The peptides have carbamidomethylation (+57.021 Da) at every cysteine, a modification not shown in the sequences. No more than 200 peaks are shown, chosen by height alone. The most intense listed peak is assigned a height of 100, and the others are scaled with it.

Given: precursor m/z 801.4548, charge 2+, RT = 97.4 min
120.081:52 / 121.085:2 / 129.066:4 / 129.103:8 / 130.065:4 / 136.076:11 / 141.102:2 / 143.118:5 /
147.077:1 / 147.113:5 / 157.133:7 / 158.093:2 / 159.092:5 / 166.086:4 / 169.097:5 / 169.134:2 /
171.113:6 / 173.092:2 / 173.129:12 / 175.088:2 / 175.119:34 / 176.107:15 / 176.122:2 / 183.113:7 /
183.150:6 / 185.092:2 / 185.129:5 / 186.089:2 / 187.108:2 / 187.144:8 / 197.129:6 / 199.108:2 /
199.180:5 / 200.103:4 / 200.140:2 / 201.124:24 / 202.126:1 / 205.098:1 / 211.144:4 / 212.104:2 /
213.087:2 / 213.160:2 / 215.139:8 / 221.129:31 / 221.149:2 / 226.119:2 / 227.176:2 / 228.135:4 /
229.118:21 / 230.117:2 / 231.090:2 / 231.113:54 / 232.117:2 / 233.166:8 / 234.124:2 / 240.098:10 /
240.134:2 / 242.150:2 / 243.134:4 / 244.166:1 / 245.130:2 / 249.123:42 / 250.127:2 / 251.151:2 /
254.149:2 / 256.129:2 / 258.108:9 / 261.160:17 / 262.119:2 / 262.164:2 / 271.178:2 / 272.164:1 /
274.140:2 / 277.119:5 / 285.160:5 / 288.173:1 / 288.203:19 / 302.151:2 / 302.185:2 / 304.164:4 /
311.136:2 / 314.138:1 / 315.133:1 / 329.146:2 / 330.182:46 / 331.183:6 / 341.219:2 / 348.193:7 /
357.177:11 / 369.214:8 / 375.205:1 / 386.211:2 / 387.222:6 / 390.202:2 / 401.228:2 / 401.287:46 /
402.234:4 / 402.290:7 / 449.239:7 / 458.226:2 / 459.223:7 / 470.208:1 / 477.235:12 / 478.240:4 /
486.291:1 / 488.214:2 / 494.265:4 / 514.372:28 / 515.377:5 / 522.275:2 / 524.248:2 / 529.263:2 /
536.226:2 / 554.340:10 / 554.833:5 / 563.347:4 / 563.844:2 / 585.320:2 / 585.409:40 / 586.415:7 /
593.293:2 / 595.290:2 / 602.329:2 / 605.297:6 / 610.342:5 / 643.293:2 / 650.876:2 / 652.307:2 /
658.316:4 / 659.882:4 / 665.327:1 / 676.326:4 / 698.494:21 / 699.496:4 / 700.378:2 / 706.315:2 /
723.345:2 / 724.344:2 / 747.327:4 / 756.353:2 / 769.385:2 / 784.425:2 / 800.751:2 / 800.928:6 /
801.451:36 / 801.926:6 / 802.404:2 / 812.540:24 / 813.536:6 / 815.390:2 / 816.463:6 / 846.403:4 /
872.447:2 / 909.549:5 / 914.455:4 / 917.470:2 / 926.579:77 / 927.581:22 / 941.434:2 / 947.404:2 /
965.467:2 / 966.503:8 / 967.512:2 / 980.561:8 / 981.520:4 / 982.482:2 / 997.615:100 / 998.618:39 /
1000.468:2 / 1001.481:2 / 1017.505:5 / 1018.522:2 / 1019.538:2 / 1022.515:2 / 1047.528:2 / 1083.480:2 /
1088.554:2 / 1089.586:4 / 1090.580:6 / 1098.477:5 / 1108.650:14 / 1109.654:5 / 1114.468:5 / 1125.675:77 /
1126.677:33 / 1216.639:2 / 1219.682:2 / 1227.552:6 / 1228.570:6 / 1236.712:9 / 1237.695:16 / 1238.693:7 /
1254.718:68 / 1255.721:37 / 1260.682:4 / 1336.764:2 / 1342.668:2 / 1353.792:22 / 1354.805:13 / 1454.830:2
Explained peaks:
- 175.119: y1
- 288.203: y2
- 401.287: y3
- 514.372: y4
- 585.409: y5
- 698.494: y6
- 812.540: y7
- 926.579: y8
- 997.615: y9
- 1125.675: y10
- 563.347: y10++
- 1254.718: y11
- 1353.792: y12
- 1454.830: y13
- 249.123: b2
- 348.193: b3
- 477.235: b4
- 605.297: b5
- 676.326: b6
- 1017.505: b9
- 158.093: y1-NH3
- 271.178: y2-NH3
- 909.549: y8-NH3
- 1108.650: y10-NH3
- 554.833: y10-NH3++
- 1236.712: y11-H2O
- 1237.695: y11-NH3
- 1336.764: y12-NH3
- 231.113: b2-H2O
- 330.182: b3-H2O
- 459.223: b4-H2O
- 658.316: b6-H2O
- 1000.468: b9-NH3
- 221.129: a2
- 449.239: a4
- 801.451: p++
- 157.133: internal-LA-CO
- 173.129: internal-TV-CO
- 183.113: internal-TV-H2O
- 185.129: internal-LA
- 186.089: internal-AN
- 199.180: internal-IL-CO
- 200.103: internal-QA
- 200.140: internal-NL-CO
- 201.124: internal-TV
- 227.176: internal-IL
- 228.135: internal-NL
- 229.118: internal-VE
- 240.098: internal-EQ-H2O
- 258.108: internal-EQ
- 311.136: internal-EQA-H2O
- 329.146: internal-EQA
- 357.177: internal-VEQ
- 458.226: internal-TVEQ
- 120.081: imm F
- 121.085: imm F isotope
- 176.122: y1 isotope
- 202.126: internal-TV isotope
- 232.117: b2-H2O isotope
- 250.127: b2 isotope
- 331.183: b3-H2O isotope
- 402.290: y3 isotope
- 478.240: b4 isotope
- 515.377: y4 isotope
- 563.844: y10++ isotope
- 586.415: y5 isotope
- 699.496: y6 isotope
- 813.536: y7 isotope
- 927.581: y8 isotope
- 998.618: y9 isotope
- 1109.654: y10-NH3 isotope
- 1126.677: y10 isotope
- 1238.693: y11-NH3 isotope
- 1255.721: y11 isotope
- 1354.805: y12 isotope
Peptide call: FTVEQANNLAILLR
Confidence: very strong, 99%
Other possibilities: none
Modifications: none; Calculated mass: 1600.8937 Da; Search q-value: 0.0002; Measured neutral mass: 1600.895 Da; Order not shown by the fragments: none

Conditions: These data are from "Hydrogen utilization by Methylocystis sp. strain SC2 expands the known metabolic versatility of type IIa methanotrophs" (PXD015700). Sample origin: Methylocystis hydrogenophila. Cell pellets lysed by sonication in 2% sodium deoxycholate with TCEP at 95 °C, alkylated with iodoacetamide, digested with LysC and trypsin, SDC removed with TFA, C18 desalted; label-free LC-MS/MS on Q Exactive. The sample: strain: SC2; material: cells. The proteins underwent trypsin digestion. Acquisition was done on Q Exactive.